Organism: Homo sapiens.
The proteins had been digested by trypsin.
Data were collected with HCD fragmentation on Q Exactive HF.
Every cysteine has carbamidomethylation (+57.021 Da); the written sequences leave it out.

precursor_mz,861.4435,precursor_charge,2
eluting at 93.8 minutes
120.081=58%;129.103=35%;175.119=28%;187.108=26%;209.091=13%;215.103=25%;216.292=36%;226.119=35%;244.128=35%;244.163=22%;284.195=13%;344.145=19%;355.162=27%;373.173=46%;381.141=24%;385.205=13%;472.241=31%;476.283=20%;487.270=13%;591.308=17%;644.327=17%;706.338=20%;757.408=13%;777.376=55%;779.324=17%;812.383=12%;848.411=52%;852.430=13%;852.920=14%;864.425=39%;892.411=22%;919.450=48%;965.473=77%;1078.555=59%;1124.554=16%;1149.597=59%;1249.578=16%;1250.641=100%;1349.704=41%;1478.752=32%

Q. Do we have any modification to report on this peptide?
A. No reportable modification.

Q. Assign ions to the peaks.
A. y1 = 175.119, b2-H2O = 226.119, b2 = 244.128, b3-H2O = 355.162, b3 = 373.173, b4 = 472.241, b6 = 644.327, b7 = 757.408, p-H2O(2+) = 852.430, p-NH3(2+) = 852.920, y7 = 864.425, y8 = 965.473, y9 = 1078.555, y10 = 1149.597, y11 = 1250.641, y12 = 1349.704, y13 = 1478.752

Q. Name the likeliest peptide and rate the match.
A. DKEVTALTSQTEMLR, probability 99%